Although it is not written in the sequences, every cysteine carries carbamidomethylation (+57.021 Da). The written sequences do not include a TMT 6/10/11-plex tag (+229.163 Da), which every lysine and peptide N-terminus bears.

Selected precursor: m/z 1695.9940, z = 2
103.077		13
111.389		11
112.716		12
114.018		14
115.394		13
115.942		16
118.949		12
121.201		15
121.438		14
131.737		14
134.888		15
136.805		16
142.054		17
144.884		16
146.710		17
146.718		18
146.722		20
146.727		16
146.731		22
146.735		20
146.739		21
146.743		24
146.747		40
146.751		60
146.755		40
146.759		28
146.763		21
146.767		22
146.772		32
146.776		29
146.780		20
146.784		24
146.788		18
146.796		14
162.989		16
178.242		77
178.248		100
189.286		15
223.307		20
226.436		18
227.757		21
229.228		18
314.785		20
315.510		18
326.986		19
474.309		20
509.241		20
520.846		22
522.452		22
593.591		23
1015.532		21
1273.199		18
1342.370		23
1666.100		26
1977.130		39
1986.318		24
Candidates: none found
Neutral mass: 3389.973 Da

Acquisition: Sample species: Mus musculus. Recorded for this sample: material: cerebral cortex; time: adult; extract: N-glycopeptides (HILIC and multi-lectin enrichment, PNGase F deglycosylated); fraction: 14. The peptides result from digestion with trypsin. Spectra were recorded on Orbitrap Fusion Lumos using HCD fragmentation.